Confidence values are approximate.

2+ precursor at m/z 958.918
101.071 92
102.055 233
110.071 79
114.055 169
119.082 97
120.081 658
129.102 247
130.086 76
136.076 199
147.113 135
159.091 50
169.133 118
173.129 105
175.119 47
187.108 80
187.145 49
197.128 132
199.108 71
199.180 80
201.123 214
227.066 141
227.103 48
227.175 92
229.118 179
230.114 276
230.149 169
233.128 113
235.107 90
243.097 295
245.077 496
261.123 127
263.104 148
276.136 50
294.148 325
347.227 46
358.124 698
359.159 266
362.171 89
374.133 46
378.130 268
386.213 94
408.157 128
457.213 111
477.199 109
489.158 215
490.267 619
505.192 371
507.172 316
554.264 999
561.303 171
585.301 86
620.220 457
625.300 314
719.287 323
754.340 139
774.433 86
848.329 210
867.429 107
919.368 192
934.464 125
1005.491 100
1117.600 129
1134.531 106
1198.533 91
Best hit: (ac)-AEDFDVEAMLEAPYM(ox)K - 99%
Matched intensity: 79%; Taxon: Drosophila melanogaster; Measured neutral mass: 1915.821 Da
What each peak is:
- 554.264: y4
- 358.124: b3
- 120.081: F immonium
- 490.267: y4-CH4SO
- 245.077: int ED
- 620.220: b5
- 505.192: b4
- 294.148: y2
- 719.287: b6
- 507.172: int EDFD
- 625.300: y5
- 243.097: b2
- 378.130: int DFD
- 129.102: y1-H2O
- 102.055: E immonium
- 201.123: int VE-CO
- 848.329: b7
- 136.076: Y immonium
- 919.368: b8
- 229.118: int VE
- 561.303: y5-CH4SO
- 114.055: b1
- 230.149: y2-CH4SO
- 263.104: int DF
- 227.066: int ED-H2O
- 754.340: y6
- 147.113: y1
- 408.157: int PYM(ox)
- 261.123: int PY
- 934.464: y8-CH4SO
- 233.128: int PY-CO
- 457.213: y3
- 477.199: a4
- 867.429: y7
- 235.107: int DF-CO
- 362.171: int FDV
- 130.086: y1-NH3
- 276.136: y2-H2O

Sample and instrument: Sampled organism(s): Drosophila melanogaster. Protease for the digest: trypsin. Acquired on Q Exactive with HCD.